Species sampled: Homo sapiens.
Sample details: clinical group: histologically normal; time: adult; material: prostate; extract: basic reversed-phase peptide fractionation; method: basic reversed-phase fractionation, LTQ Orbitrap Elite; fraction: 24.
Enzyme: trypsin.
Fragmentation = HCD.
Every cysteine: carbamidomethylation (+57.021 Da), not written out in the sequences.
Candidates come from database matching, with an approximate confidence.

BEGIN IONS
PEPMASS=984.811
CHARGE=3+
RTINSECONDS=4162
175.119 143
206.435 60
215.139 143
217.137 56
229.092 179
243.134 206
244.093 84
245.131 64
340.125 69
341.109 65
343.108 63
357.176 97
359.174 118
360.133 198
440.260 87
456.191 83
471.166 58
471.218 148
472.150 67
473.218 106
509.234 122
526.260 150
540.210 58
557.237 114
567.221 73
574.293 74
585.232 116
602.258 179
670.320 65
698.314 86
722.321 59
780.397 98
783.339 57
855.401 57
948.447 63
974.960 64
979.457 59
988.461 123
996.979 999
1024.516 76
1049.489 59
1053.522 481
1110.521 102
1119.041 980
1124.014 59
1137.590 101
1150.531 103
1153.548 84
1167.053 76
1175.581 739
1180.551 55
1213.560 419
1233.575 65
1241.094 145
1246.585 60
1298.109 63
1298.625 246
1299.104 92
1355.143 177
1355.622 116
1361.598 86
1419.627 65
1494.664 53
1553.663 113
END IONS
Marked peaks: {"175.119": "y1", "215.139": "a2", "217.137": "internal-ML-CO", "229.092": "internal-NN", "243.134": "b2", "244.093": "internal-EN", "245.131": "internal-ML", "357.176": "b3", "359.174": "internal-NML", "360.133": "internal-NNM", "440.260": "internal-PSVR", "471.218": "b4", "473.218": "internal-NNML", "585.232": "b5-NH3", "602.258": "b5", "698.314": "b6-NH3", "722.321": "y6", "855.401": "y15++", "948.447": "y17++", "988.461": "y18-NH3++", "996.979": "y18++", "1053.522": "y19++", "1110.521": "y20-NH3++", "1119.041": "y20++", "1175.581": "y21++", "1213.560": "y11", "1241.094": "y22++", "1355.143": "y24++"}
Sequences that fit:
- LENNMLMLPSVRPQDAGTYVCTATNR with an M+1 precursor 90%
PTMs: only the fixed ones
Theoretical neutral mass: 2950.4099 Da
Explained intensity: 68%
Bonds covered: 12 of 25
Protein match: Basement membrane-specific heparan sulfate proteoglycan core protein (HSPG2, P98160)
Location: 3621-3646
Neutral mass: 2951.411 Da (M+1 peak)
Stretches of unproven order: L1-E2, S10-V11, R12-D15, A16-V20, C21-N25